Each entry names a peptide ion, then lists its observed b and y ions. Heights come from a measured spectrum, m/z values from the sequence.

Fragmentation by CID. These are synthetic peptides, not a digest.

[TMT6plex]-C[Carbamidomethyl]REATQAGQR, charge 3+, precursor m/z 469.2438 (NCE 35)
175.119/0.170 y1
273.655/0.130 b2^2
280.151/0.010 y5^2
303.178/0.020 y2
330.675/0.060 y6^2
338.176/0.130 b3^2
360.199/0.210 y3
366.193/0.010 y7^2
373.694/0.070 b4^2
390.201/0.060 b1
424.218/0.090 b5^2
431.236/0.420 y4
488.248/0.370 b6^2
508.765/0.040 y9^2
523.766/0.300 b7^2
546.302/0.010 b2
552.277/0.400 b8^2
559.295/0.190 y5
616.306/1.000 b9^2
660.342/0.140 y6
675.345/0.010 b3
731.379/0.130 y7
860.422/0.050 y8
1103.547/0.020 b8

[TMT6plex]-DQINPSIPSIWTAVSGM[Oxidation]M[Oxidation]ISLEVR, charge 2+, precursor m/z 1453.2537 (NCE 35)
473.256/0.133 b2
586.340/0.200 b3
700.383/0.600 b4
797.435/0.067 b5
884.468/0.333 b6
997.552/1.000 b7
1094.604/0.067 b8
1154.554/0.133 y10
1181.636/0.067 b9
1294.720/0.200 b10
1324.660/0.133 y12
1425.708/0.133 y13
1611.787/0.133 y14
1652.885/0.067 b13
1751.953/0.133 b14
1908.956/0.933 y17

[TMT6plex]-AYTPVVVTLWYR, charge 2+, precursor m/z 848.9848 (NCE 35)
301.207/0.230 b1
338.182/0.020 y2
464.271/0.380 b2
518.303/0.010 y8^2
524.262/0.060 y3
565.318/0.480 b3
566.829/0.070 y9^2
637.346/0.050 y4
662.371/0.020 b4
738.393/0.090 y5
761.440/0.270 b5
837.462/0.080 y6
860.508/0.180 b6
936.530/0.090 y7
959.576/0.150 b7
1035.599/0.050 y8
1060.624/0.090 b8
1132.651/1.000 y9
1173.708/0.080 b9
1233.699/0.370 y10
1359.787/0.040 b10
1396.762/0.360 y11
1522.851/0.050 b11

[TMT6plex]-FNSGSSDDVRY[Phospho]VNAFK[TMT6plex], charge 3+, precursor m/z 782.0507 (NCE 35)
376.276/0.050 y1
377.239/0.030 b1
491.282/0.020 b2
523.344/0.050 y2
578.314/0.010 b3
594.381/0.040 y3
603.815/0.050 y7^2
635.335/0.020 b4
647.815/0.040 b10^2
653.350/1.000 y8^2
708.424/0.080 y4
710.863/0.120 y9^2
722.367/0.030 b5
768.376/0.020 y10^2
769.330/0.010 b11^2
807.493/0.020 y5
809.399/0.010 b6
818.864/0.030 b12^2
855.409/0.010 y12^2
875.885/0.020 b13^2
883.919/0.020 y13^2
911.404/0.040 b14^2
924.426/0.110 b7
927.435/0.020 y14^2
984.457/0.050 y15^2
1039.453/0.420 b8
1050.522/0.030 y6
1138.521/0.010 b9

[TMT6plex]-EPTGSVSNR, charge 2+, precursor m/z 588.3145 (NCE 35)
175.119/0.100 y1
238.135/0.020 y4^2
289.162/0.020 y2
310.162/0.010 y6^2
359.213/0.590 b1
360.685/0.090 y7^2
376.194/0.060 y3
409.212/0.040 y8^2
456.266/0.030 b2
475.262/0.040 y4
557.313/0.590 b3
562.294/0.100 y5
614.335/0.040 b4
619.316/0.040 y6
701.367/0.110 b5
720.363/0.050 y7
800.435/0.230 b6
817.416/1.000 y8
887.467/0.090 b7
1001.510/0.250 b8

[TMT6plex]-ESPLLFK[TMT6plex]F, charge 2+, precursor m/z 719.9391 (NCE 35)
359.213/0.290 b1
446.245/0.250 b2
497.320/0.020 y6^2
523.344/0.220 y2
543.298/0.020 b3
637.400/1.000 b7^2
656.382/0.180 b4
670.413/0.300 y3
769.466/0.210 b5
783.497/0.160 y4
896.581/0.050 y5
916.534/0.150 b6
993.633/0.520 y6
1080.666/0.350 y7

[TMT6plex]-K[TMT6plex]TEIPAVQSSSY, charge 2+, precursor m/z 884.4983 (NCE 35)
269.113/0.010 y2
356.145/0.010 y3
443.177/0.010 y4
549.850/0.270 b6^2
571.236/0.080 y5
587.428/0.070 b1
599.384/0.380 b7^2
663.413/0.920 b8^2
670.304/0.040 y6
688.476/0.030 b2
706.929/0.420 b9^2
741.341/0.510 y7
750.445/0.310 b10^2
793.961/0.310 b11^2
817.518/0.370 b3
838.394/0.610 y8
930.602/1.000 b4
951.478/0.090 y9
1027.655/0.020 b5
1098.692/0.220 b6
1181.568/0.020 y11
1197.761/0.500 b7
1325.819/0.100 b8
1412.851/0.020 b9

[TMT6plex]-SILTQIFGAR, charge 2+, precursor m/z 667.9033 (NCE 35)
246.156/0.010 y2
303.178/0.090 y3
317.202/0.610 b1
430.286/0.710 b2
450.246/0.270 y4
543.370/0.790 b3
563.330/0.200 y5
644.418/0.380 b4
691.389/0.220 y6
772.477/1.000 b5
792.436/0.780 y7
885.561/0.890 b6
905.520/0.940 y8
1018.604/0.630 y9
1032.629/0.430 b7
1089.651/0.250 b8
1160.688/0.340 b9

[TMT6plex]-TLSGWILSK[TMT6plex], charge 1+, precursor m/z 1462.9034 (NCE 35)
444.302/0.040 b2
463.308/0.160 y2
531.334/0.120 b3
576.392/0.290 y3
588.355/0.210 b4
689.476/0.200 y4
774.435/0.810 b5
875.555/0.110 y5
887.519/1.000 b6
932.577/0.210 y6
1000.603/0.900 b7
1019.609/0.320 y7
1087.635/0.450 b8
1132.693/0.300 y8

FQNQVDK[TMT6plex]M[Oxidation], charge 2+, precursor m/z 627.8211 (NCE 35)
276.134/0.350 b2
390.177/0.110 b3
433.236/0.040 y5^2
490.258/0.560 y6^2
518.236/0.280 b4
523.311/0.490 y2
545.298/0.870 b7^2
554.287/0.120 y7^2
617.304/0.490 b5
638.338/1.000 y3
732.331/0.220 b6
737.406/0.650 y4
865.465/0.200 y5
979.508/0.610 y6
1089.589/0.100 b7

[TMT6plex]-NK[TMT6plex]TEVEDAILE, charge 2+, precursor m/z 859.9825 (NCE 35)
515.818/0.030 b5^2
580.340/0.080 b6^2
637.853/0.720 b7^2
673.372/1.000 b8^2
729.914/0.850 b9^2
786.456/0.530 b10^2
931.561/0.020 b4
1030.630/0.020 b5
1159.672/0.020 b6
1274.699/0.020 b7
1345.736/0.030 b8
1458.820/0.020 b9

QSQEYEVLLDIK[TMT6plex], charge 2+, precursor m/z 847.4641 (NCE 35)
344.156/0.073 b3
376.276/0.345 y1
473.199/0.109 b4
489.360/0.218 y2
604.387/0.109 y3
611.368/0.036 y8^2
636.262/0.018 b5
675.890/0.327 y9^2
717.471/0.218 y4
739.919/0.055 y10^2
765.305/0.036 b6
783.435/1.000 y11^2
830.555/0.291 y5
929.623/0.018 y6
977.457/0.036 b8
1090.542/0.018 b9
1205.568/0.018 b10
1318.652/0.036 b11
1350.772/0.036 y9